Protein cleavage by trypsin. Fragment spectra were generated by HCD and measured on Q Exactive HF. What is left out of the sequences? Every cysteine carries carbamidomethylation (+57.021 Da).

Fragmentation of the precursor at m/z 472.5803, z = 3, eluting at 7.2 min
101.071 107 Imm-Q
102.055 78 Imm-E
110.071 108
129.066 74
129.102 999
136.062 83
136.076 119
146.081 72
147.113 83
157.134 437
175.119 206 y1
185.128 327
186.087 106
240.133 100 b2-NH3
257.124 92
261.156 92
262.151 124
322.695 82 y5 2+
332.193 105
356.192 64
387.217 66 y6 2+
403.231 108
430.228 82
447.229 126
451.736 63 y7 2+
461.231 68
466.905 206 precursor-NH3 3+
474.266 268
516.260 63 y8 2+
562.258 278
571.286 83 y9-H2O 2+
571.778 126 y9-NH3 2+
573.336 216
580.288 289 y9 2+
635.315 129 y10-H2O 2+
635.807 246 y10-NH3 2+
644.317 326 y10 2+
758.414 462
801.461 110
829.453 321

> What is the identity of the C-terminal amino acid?
Arginine [R].

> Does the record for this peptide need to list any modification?
No, there is none to report.

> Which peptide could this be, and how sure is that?
KQQEEEAERLR - almost certain, 99%
Probable co-eluting peptide: IAGQVAAANK (2+, m/z 471.77): y1 at 147.113; b2 at 185.128; y2 at 261.156; y3 at 332.193; y4 at 403.231; y5 at 474.266; y6 at 573.336; y8 at 758.414; y9 at 829.453